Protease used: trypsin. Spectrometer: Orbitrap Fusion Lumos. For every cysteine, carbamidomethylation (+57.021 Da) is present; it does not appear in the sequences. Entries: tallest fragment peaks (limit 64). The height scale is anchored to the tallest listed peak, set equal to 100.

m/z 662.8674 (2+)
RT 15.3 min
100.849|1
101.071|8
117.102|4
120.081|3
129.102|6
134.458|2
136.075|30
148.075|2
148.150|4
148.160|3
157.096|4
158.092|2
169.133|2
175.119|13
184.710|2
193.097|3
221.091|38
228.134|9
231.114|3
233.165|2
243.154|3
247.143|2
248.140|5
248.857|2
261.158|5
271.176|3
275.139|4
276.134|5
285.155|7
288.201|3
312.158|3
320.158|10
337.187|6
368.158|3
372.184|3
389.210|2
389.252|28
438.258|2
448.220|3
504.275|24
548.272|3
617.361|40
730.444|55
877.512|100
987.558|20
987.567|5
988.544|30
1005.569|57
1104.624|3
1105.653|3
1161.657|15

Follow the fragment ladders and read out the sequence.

Precursor m/z 662.8674 at 2+ works out to 1323.720 Da neutral mass.

y ions: C-terminus first, starting mass water plus a proton (19.018):
y1 175.119: +156.101 = R
y2 288.201: +113.082 = L/I
y3 389.252: +101.051 = T
y4 504.275: +115.023 = D
y5 617.361: +113.086 = L/I
y6 730.444: +113.083 = L/I
y7 877.512: +147.068 = F
y8 1005.569: +128.057 = Q
y 1161.657: +156.088 = a mass that would fit R, or G + V
Gap between the last y ion and the whole peptide (MH+): 163.07 = Y

Here is the b series, read from the N-terminus and starting from a proton (1.007):
b2 221.091: +220.084 = a mass that would fit G + Y
b3 320.158: +99.067 = V
b4 448.220: +128.062 = Q

Joining the ladders at b 221.091 and y 1161.657: 57.01 = G

Match = YGVQFLLDTLR, mass (calc.) = 1323.719 Da. The ladders do not distinguish L from I.

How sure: 0.99
Peak annotations: 101.071 [imm Q], 120.081 [imm F], 129.102 [internal-GV-CO], 136.075 [imm Y], 157.096 [internal-GV], 158.092 [y1-NH3], 175.119 [y1], 193.097 [a2], 221.091 [b2], 228.134 [internal-VQ], 233.165 [internal-FL-CO], 248.140 [internal-QF-CO], 261.158 [internal-FL], 271.176 [y2-NH3], 276.134 [internal-QF], 285.155 [internal-GVQ], 288.201 [y2], 320.158 [b3], 389.252 [y3], 448.220 [b4], 504.275 [y4], 617.361 [y5], 730.444 [y6], 877.512 [y7], 987.558 [y8-H2O], 988.544 [y8-NH3], 1005.569 [y8], 1161.657 [y10]